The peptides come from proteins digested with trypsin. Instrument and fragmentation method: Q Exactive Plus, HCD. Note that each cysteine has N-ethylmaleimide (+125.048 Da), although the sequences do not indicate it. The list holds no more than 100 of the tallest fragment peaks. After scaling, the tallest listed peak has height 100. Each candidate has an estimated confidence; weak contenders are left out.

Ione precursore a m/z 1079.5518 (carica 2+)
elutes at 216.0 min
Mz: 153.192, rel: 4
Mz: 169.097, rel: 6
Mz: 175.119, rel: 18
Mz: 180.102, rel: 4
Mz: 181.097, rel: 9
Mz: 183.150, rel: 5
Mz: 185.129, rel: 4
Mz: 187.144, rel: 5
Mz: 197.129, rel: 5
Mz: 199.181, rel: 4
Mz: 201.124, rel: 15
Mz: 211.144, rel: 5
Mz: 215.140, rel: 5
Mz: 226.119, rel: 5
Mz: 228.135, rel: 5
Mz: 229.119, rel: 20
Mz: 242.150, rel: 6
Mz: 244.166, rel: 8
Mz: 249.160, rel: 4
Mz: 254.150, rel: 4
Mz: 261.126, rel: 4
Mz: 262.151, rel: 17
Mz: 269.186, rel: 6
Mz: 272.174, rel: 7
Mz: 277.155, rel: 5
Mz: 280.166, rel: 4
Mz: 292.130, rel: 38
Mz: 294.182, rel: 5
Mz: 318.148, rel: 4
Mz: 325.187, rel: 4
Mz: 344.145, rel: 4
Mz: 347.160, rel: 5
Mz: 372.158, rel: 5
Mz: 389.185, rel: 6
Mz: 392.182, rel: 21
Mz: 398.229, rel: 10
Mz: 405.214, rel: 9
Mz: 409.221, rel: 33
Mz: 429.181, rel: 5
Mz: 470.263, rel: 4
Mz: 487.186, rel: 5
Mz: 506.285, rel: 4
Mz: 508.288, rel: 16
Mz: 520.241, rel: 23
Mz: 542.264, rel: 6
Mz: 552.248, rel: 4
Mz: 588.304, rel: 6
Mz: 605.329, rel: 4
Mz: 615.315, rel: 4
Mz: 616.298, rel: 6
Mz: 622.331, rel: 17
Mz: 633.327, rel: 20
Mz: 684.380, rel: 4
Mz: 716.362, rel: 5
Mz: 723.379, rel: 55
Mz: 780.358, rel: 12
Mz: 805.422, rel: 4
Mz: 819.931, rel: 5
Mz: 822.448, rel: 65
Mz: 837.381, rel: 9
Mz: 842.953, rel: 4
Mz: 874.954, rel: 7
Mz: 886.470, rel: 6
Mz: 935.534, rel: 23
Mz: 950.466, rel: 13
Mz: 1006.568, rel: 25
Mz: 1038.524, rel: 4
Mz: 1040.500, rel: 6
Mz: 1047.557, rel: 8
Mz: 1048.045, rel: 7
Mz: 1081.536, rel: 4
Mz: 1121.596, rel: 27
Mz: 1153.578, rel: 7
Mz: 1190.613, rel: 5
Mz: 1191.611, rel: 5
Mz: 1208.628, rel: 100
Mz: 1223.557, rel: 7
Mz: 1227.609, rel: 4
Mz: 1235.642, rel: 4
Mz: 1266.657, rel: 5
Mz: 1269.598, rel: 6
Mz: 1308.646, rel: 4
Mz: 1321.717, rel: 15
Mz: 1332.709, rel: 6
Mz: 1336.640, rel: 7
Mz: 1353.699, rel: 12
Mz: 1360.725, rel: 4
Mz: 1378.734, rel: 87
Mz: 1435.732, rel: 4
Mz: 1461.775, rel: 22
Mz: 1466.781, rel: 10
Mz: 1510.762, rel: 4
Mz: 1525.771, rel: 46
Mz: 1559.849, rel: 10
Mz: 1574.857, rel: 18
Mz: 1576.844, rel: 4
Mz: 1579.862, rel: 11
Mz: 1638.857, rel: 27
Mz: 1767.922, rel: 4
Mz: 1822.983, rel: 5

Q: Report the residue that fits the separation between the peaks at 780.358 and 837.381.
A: A gap of 57.023 fits glycine (G), residue mass 57.021.

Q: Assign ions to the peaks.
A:
ion	m/z
y1 +R	175.119
y2 +S	262.151
y3 +F	409.221
y4 +V	508.288
y5 +N	622.331
y6 +T	723.379
y7 +V	822.448
y8 +I	935.534
y9 +A	1006.568
y10 +D	1121.596
y11 +S	1208.628
y12 +L	1321.717
y13 +G	1378.734
y14 +M[+15.9949]	1525.771
y15 +L	1638.857
y15²⁺	819.931
b2 +DL	229.119
b3 +Y	392.182
b4 +Q	520.241
b5 +L	633.327
b6 +M[+15.9949]	780.358
b7 +G	837.381
b8 +L	950.466
b11 +SDA	1223.557
b12 +I	1336.640
y7-NH3	805.422
y11-H2O	1190.613
y11-NH3	1191.611
y13-H2O	1360.725
y14-CH4SO	1461.775
y15-CH4SO	1574.857
y16-H2O²⁺	874.954
b5-H2O	615.315
b5-NH3	616.298
b6-CH4SO	716.362
b8-CH4SO	886.470
a2	201.124
a5	605.329
a12	1308.646
internal AI	185.129
internal QL	242.150
internal LY-CO	249.160
internal LM[+15.9949]	261.126
internal LY	277.155
internal YQ	292.130
internal LM[+15.9949]G	318.148
internal QLM[+15.9949]	389.185
internal LYQ	405.214
internal YQLM[+15.9949]	552.248

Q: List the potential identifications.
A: DLYQLM[+15.9949]GLSDAIVTNVFSR
Certainty: 0.90

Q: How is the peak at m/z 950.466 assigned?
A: m/z 950.466: b8, the first 8 residues (DLYQLMGL), charge 1+.